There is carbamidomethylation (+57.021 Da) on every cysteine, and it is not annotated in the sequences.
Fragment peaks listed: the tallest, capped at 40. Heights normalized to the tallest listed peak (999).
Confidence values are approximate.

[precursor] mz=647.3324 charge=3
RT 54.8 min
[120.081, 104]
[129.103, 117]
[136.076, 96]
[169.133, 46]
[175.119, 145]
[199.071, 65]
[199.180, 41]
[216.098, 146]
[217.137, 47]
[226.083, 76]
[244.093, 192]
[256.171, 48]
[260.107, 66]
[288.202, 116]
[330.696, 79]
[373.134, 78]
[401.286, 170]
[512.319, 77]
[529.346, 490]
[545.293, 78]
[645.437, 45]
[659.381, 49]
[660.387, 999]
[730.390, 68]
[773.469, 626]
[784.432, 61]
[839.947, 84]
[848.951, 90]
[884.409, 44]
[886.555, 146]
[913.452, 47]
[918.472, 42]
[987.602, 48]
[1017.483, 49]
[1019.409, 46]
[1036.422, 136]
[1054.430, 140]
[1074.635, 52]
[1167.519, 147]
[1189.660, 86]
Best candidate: NEESYKDSTLIMQLLR
Certainty: 0.99
PTMs: none
Precursor mass error: +1.7 ppm
Intensity explained: 83%
Bonds covered: 13 of 15
Taxon: Homo sapiens
Order not fixed by the main ion series: N1-E2, S4-Y5
Identified fragments: 175.12 -> y1; 288.20 -> y2; 401.29 -> y3; 529.35 -> y4; 660.39 -> y5; 330.70 -> y5²⁺; 773.47 -> y6; 886.56 -> y7; 987.60 -> y8; 1074.64 -> y9; 1189.66 -> y10; 659.38 -> y11²⁺; 784.43 -> y13²⁺; 848.95 -> y14²⁺; 244.09 -> b2; 373.13 -> b3; 1054.43 -> b9; 1167.52 -> b10; 512.32 -> y4-NH3; 839.95 -> y14-H2O²⁺; 226.08 -> b2-H2O; 1036.42 -> b9-H2O; 216.10 -> a2; 260.11 -> MQ internal; 136.08 -> imm Y

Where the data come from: The sample material stems from Homo sapiens. Fragmented by HCD.